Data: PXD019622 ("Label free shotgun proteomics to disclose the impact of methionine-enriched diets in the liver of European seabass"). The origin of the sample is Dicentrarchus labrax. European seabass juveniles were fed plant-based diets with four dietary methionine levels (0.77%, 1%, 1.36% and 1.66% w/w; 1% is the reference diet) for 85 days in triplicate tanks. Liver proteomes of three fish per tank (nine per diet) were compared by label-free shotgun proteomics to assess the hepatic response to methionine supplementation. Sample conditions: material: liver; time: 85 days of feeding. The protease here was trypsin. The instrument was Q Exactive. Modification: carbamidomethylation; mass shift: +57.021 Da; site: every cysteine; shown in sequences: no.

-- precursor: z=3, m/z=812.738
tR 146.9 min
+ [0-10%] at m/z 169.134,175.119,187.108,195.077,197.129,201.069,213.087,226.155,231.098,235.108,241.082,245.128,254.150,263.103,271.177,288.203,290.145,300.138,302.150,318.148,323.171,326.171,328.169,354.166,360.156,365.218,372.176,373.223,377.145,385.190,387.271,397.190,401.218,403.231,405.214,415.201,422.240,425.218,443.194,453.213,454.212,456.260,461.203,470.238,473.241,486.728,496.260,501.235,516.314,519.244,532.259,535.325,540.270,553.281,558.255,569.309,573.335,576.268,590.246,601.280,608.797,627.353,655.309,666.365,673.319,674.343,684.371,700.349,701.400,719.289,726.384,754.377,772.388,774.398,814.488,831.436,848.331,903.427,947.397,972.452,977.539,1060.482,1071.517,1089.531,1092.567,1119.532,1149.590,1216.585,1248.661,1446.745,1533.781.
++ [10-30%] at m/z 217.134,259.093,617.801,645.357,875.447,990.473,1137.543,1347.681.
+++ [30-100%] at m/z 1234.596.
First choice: EEIFGPVMSVLPFDTEEEVIR (confidence 99%)
Molecular formula: C110H170N24O36S
Theoretical neutral mass: 2435.1930 Da
Intensity explained: 75%
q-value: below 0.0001
Protein: Aldehyde dehydrogenase 9 family, member A1a, tandem duplicate 2 (LOC127350611, A0A8P4JYZ5)
Assignments:
m/z 175.12: y1
m/z 288.20: y2
m/z 387.27: y3
m/z 516.31: y4
m/z 645.36: y5
m/z 774.40: y6
m/z 875.45: y7
m/z 1137.54: y9
m/z 1234.60: y10
m/z 617.80: y10++
m/z 1347.68: y11
m/z 674.34: y11++
m/z 1533.78: y13
m/z 259.09: b2
m/z 372.18: b3
m/z 519.24: b4
m/z 576.27: b5
m/z 673.32: b6
m/z 772.39: b7
m/z 903.43: b8
m/z 1089.53: b10
m/z 1446.75: b13
m/z 271.18: y2-NH3
m/z 1119.53: y9-H2O
m/z 1216.59: y10-H2O
m/z 608.80: y10-H2O++
m/z 241.08: b2-H2O
m/z 354.17: b3-H2O
m/z 501.24: b4-H2O
m/z 558.26: b5-H2O
m/z 655.31: b6-H2O
m/z 754.38: b7-H2O
m/z 972.45: b9-H2O
m/z 1071.52: b10-H2O
m/z 231.10: a2
m/z 169.13: internal PV-CO
m/z 187.11: internal SV
m/z 197.13: internal PV
m/z 217.13: internal PF-CO
m/z 235.11: internal FD-CO
m/z 245.13: internal PF
m/z 254.15: internal GPV
m/z 263.10: internal FD
m/z 300.14: internal VMS-H2O
m/z 302.15: internal FGP
m/z 318.15: internal VMS
m/z 328.17: internal PVM
m/z 360.16: internal PFD
m/z 385.19: internal GPVM
m/z 401.22: internal FGPV
m/z 415.20: internal PVMS
m/z 461.20: internal PFDT
m/z 473.24: internal LPFD
m/z 590.25: internal PFDTE
m/z 627.35: internal PVMSVL
m/z 719.29: internal PFDTEE